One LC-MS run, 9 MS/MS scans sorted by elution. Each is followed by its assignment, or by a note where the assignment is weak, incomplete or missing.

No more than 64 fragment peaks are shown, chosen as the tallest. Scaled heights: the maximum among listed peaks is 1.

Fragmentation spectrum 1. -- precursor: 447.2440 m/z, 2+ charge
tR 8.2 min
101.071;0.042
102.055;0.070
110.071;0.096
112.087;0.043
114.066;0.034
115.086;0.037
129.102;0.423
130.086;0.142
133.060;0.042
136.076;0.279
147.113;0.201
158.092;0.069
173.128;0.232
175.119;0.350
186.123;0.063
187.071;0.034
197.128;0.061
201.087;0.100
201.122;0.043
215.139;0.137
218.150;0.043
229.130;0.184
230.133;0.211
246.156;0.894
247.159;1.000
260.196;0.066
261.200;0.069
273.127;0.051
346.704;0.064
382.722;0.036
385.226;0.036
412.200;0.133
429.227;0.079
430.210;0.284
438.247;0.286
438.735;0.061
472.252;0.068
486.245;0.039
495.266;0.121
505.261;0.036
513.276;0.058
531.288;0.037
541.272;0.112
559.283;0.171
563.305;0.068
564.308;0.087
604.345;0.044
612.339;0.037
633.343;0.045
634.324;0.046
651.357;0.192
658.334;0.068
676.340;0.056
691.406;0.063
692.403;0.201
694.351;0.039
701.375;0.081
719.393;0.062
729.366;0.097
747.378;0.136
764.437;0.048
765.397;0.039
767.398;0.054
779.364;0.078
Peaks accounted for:
129.102  y1-H2O
136.076  Y immonium
147.113  y1
651.357  y5
130.086  y1-NH3
215.139  a2
747.378  b6
495.266  b4-H2O
729.366  b6-H2O
102.055  a1
658.334  b5-H2O
438.735  precursor-NH3^2+
513.276  b4
676.340  b5
764.437  y6
634.324  y5-NH3
112.087  R-NH3 immonium
218.150  y2
201.122  y2-NH3
382.722  y6^2+
Possible identities: {"ELNRYAK": 0.90}
Monoisotopic mass: 892.4767 Da; Matched intensity: 28%; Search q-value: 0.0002

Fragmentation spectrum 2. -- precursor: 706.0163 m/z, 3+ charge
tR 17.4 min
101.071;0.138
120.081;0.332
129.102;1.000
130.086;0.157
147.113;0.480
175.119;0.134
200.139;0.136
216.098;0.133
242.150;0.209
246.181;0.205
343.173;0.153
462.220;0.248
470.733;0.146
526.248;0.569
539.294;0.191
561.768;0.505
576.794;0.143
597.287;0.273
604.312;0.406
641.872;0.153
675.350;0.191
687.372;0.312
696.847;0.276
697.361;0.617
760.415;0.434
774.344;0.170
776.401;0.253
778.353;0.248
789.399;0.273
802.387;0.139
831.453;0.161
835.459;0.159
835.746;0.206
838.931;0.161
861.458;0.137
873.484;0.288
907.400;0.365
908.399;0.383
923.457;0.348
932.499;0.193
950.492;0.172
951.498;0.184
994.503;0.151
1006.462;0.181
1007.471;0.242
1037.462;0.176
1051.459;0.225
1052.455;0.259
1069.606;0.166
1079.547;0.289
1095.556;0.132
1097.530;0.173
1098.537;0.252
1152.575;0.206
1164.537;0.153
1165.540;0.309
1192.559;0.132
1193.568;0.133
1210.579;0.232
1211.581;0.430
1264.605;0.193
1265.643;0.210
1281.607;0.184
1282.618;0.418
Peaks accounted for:
129.102  y1-H2O
526.248  b9^2+
561.768  b10^2+
147.113  y1
604.312  y5
923.457  y8
120.081  F immonium
597.287  b11^2+
776.401  y7
462.220  b8^2+
675.350  y6
130.086  y1-NH3
994.503  y9
101.071  Q immonium
1193.568  b11
Possible identities: {"RLGHNETDQAAFTAPMQTK": 0.90}
Monoisotopic mass: 2115.0167 Da; Matched intensity: 32%
Likely interfering peptide: KAMEDAQYNLVK (2+), giving b2 200.139, y2 246.181, b7 774.344, y8 950.492, b10 1164.537, y10 1210.579, y11 1281.607

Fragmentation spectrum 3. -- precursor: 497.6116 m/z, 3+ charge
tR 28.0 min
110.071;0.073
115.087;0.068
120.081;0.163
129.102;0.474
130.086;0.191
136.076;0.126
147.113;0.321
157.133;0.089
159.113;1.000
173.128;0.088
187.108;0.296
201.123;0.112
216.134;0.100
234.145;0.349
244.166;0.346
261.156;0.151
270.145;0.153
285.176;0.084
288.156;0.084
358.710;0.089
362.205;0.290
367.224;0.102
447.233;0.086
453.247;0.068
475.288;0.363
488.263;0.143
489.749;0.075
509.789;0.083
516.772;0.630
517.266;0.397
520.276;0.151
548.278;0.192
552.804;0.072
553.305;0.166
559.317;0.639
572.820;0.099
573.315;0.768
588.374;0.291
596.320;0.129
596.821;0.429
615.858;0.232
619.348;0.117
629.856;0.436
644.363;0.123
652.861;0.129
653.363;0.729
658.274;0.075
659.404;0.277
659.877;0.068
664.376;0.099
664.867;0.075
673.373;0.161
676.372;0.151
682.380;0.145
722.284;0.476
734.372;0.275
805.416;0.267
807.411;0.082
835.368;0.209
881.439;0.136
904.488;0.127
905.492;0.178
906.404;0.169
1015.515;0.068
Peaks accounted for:
159.113  a2
187.108  b2
805.416  y7
548.278  y5
676.372  y6
596.320  y11^2+
652.861  y12^2+
904.488  y8
447.233  y4
552.804  y10^2+
Possible identities: {"SVLSSLVEKTGTNR": 0.99}
Monoisotopic mass: 1489.8100 Da; Matched intensity: 17%; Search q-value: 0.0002

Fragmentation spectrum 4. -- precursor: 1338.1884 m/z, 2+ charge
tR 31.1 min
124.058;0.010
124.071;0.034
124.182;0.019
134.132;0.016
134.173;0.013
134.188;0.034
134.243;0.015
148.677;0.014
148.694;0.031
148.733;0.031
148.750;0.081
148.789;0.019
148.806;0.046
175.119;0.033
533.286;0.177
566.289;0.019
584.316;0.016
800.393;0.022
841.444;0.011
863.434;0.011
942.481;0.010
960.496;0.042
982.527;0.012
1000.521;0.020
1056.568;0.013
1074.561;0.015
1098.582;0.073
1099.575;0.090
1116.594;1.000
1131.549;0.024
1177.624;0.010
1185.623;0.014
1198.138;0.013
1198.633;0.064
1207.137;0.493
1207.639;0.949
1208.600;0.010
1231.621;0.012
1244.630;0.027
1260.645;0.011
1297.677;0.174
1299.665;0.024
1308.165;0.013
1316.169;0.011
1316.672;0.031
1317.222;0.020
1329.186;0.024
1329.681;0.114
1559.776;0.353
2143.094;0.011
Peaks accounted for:
1116.594  y9
1207.639  y21^2+ iso1
1207.137  y21^2+
1559.776  b14
533.286  y4
1329.681  precursor-NH3^2+
1099.575  y9-NH3
1098.582  y9-H2O
1198.633  y21-NH3^2+
175.119  y1
1244.630  b11
1131.549  b10
1329.186  precursor-H2O^2+
584.316  int PRKSD
1198.138  y21-H2O^2+
1231.621  y10
863.434  y7
841.444  y14^2+
2143.094  b19
Possible identities: {"FDPTVTVSFHLTVDPRKSDQMVR": 0.90}
Monoisotopic mass: 2674.3537 Da; Matched intensity: 81%; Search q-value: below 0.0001

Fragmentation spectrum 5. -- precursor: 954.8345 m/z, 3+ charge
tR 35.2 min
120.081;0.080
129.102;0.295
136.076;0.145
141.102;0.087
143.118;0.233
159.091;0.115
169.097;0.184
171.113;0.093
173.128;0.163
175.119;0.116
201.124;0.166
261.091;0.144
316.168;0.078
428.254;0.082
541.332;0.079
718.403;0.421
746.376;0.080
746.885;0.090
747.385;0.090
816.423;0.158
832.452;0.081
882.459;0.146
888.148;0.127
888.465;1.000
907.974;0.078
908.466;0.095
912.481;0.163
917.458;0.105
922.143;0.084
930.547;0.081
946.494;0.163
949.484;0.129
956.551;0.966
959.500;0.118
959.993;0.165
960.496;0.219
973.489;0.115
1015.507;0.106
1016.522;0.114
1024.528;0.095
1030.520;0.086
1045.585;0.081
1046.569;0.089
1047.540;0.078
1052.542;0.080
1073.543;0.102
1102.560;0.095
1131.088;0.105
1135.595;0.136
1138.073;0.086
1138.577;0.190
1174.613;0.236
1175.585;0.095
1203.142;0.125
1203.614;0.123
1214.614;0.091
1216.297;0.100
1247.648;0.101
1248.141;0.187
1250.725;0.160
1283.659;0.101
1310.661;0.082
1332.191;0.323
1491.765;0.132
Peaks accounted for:
718.403  y6
129.102  y1-H2O
1248.141  y22^2+ iso1
201.124  b2
173.128  a2
1016.522  b19^2+
1247.648  y22^2+
1214.614  b23-H2O^2+
1045.585  y9
930.547  y8
120.081  F immonium
Possible identities: {"VTPAFSDCINKLGVDEKDVIPFGRNK": 0.60, "none of these": 0.40}

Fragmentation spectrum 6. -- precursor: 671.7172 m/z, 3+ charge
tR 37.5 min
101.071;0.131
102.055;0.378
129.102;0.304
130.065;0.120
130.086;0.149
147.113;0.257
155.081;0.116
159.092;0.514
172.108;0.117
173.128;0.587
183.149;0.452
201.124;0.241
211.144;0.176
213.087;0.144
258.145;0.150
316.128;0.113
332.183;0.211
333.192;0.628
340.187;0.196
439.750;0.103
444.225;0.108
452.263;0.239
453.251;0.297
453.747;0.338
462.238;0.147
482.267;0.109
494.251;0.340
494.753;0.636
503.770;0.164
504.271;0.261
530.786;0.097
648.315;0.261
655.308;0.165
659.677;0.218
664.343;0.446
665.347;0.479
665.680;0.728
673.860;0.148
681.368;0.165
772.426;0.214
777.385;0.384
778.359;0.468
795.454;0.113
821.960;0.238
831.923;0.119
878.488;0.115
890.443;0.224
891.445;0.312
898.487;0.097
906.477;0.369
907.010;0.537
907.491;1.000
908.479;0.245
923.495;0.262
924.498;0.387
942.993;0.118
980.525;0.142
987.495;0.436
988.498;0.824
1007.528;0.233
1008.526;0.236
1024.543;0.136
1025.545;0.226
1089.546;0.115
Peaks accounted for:
173.128  a2
907.010  y16^2+
102.055  E immonium
129.102  y1-H2O
147.113  y1
201.124  b2
821.960  y14^2+
772.426  y13^2+
258.145  b3
130.086  y1-NH3
Possible identities: {"SLGLVNAIELVENRETKK": 0.90}
Monoisotopic mass: 2012.1266 Da; Matched intensity: 17%; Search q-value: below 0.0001
Likely interfering peptide: QALRPDLETPIEWEWK (3+), giving y2 333.192, y4 648.315, b6 681.368, y6 890.443, b8 923.495, y7 987.495, b9 1024.543

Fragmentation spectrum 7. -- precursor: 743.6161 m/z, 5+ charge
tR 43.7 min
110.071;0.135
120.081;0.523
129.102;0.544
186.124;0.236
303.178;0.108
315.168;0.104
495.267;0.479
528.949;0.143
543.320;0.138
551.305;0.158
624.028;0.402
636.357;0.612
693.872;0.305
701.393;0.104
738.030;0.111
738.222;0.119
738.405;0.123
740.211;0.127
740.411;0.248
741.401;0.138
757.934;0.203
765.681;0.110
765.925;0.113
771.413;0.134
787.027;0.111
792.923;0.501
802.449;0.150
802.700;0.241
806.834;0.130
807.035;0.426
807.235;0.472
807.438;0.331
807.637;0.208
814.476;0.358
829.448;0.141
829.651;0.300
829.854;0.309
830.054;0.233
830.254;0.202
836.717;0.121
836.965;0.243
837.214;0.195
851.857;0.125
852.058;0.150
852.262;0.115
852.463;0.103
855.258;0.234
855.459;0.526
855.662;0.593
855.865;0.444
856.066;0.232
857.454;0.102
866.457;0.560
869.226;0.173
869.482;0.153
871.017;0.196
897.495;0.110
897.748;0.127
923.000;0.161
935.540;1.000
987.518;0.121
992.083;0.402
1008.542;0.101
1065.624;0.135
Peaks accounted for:
935.540  b16^2+
636.357  y11^2+
866.457  y15^2+
120.081  F immonium
792.923  y14^2+
495.267  y13^3+
624.028  b16^3+
992.083  b17^2+
693.872  y12^2+
740.411  b6
757.934  b13^2+
871.017  b15^2+
923.000  y16^2+
551.305  y9^2+
528.949  y14^3+
543.320  b14^3+
1065.624  b18^2+
110.071  H immonium
740.211  precursor-NH3^5+
987.518  y17^2+
303.178  y2
857.454  y15-H2O^2+
Possible identities: {"KVHFIDGRLPHTLLLEIFTPDGIGTEIIREQR": 0.90}
Monoisotopic mass: 3713.0417 Da; Matched intensity: 42%; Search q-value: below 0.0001

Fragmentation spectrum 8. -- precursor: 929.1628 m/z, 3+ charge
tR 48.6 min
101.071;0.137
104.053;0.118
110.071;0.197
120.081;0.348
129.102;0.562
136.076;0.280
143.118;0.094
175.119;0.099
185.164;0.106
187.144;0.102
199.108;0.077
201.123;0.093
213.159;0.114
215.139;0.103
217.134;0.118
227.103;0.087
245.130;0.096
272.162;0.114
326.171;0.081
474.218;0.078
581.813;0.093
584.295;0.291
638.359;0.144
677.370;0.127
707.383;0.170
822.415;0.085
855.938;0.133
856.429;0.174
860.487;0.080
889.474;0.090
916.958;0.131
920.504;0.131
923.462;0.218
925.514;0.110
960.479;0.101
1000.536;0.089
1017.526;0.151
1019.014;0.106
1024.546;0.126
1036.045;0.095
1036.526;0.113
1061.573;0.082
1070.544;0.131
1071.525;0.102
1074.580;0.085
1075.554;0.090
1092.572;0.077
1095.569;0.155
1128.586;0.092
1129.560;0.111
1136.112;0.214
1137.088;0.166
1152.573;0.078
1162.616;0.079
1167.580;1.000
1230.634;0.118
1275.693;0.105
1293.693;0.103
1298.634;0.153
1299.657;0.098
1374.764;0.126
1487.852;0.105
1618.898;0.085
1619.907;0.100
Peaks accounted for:
1167.580  y10
120.081  F immonium
584.295  y10^2+
136.076  Y immonium
923.462  y8
1136.112  y20^2+
707.383  y6
1095.569  b20-NH3^2+
1298.634  y11
638.359  b12^2+
101.071  Q immonium
1070.544  y9
1374.764  b13
104.053  M immonium
213.159  int LV
272.162  int SLA
185.164  int LV-CO
1487.852  b14
1275.693  b12
1619.907  b15 iso1
175.119  y1
245.130  int LM
1036.045  y18^2+
201.123  b2
581.813  b11^2+
1000.536  y17^2+
822.415  y7
1618.898  b15
1162.616  b11
1092.572  y19^2+
Possible identities: {"VTTNVSLAGRYLVLMPFTDQFGISR": 0.99}
Monoisotopic mass: 2784.4633 Da; Matched intensity: 54%; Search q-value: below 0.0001

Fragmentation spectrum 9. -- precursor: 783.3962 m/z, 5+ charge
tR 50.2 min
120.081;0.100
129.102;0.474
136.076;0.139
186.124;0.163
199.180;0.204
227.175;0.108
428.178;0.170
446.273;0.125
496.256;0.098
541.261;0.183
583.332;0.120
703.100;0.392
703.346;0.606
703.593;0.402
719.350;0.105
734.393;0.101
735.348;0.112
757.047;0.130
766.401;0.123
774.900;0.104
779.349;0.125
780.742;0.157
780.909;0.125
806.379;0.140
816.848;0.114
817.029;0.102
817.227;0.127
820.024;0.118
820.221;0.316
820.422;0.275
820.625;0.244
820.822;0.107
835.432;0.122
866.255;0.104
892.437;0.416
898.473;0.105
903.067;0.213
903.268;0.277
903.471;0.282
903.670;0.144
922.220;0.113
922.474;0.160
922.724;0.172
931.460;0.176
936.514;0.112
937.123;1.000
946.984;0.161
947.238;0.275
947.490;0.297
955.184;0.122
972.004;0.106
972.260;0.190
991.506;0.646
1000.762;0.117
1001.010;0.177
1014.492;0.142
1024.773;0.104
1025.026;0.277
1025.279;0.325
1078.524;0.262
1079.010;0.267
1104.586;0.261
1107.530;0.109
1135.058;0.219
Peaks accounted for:
937.123  y25^3+
991.506  b10
892.437  b9
1078.524  y19^2+
1104.586  b11
1135.058  y20^2+
541.261  int PSDQL
1001.010  b19^2+
428.178  int PSDQ
1014.492  y18^2+
806.379  y8
757.047  y20^3+
779.349  b8
835.432  y15^2+
735.348  y7
719.350  y19^3+
120.081  F immonium
496.256  b10^2+
Possible identities: {"AADPHGVMLVIPSDQLIQDQDSFRTLMKAAMDTAAR": 0.90}
Monoisotopic mass: 3911.9332 Da; Matched intensity: 33%; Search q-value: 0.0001

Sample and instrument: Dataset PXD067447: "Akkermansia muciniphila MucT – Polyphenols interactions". The sample was sourced from Akkermansia muciniphila ATCC BAA-835. Experimental condition: strain: MucT (ATCC BAA-835); material: cells; medium: basal medium; treatment: vehicle control; time: 21 h. Digestion protease: trypsin. Instrument: Orbitrap Exploris 480 (fragmentation by HCD).